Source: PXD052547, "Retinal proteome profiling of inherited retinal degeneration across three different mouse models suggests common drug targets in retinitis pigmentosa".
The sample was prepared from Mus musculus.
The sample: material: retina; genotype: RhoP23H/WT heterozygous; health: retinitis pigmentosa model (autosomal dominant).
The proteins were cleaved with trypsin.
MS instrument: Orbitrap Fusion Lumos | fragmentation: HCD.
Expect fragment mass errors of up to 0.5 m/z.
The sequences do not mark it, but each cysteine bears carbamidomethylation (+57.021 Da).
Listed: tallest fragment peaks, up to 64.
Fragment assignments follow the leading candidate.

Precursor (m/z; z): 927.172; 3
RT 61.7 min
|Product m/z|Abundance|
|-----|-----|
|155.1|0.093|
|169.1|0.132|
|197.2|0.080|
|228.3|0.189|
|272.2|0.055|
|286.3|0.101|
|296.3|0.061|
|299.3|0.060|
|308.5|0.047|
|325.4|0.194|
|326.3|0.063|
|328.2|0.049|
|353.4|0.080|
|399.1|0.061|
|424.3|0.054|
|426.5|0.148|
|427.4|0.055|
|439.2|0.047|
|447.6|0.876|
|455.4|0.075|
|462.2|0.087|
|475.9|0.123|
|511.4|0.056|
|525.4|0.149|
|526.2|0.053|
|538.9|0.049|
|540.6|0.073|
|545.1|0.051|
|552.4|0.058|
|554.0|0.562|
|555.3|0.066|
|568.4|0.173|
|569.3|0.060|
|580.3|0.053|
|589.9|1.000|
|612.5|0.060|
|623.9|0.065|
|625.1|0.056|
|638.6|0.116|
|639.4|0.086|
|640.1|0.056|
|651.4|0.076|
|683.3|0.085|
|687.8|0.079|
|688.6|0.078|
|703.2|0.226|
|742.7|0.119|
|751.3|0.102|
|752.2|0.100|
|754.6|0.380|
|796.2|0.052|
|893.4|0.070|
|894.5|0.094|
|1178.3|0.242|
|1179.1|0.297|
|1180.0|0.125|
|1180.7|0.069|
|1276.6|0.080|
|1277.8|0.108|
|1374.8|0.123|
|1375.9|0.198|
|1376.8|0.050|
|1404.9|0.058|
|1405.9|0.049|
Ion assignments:
272.2,y2
568.4,y5
893.4,y8
447.6,y8^2
1277.8,y12
1374.8,y13
299.3,b3
427.4,b4
612.5,b7
754.6,b9
426.5,b10^2
475.9,b11^2
525.4,b12^2
554.0,b13^2
1404.9,b16
703.2,b16^2
325.4,y3-H2O
742.7,b17-H2O^2
569.3,y5 iso1
1405.9,b16 iso1
What it could be:
#1 KAVQGGAAAPVVGAVQPVPGMPPMPQAPR picked at isotope +1 (confidence 0.90)
Elemental formula: C123H204N36O33S2; Matched intensity: 43%; Taxon: Mus musculus; Measured neutral mass: 2778.494 Da (M+1 peak); Residues the ladder does not order: K1-V3, G5-A7, A14-Q16, V18-M21, P22-M24, P25-A27, P28-R29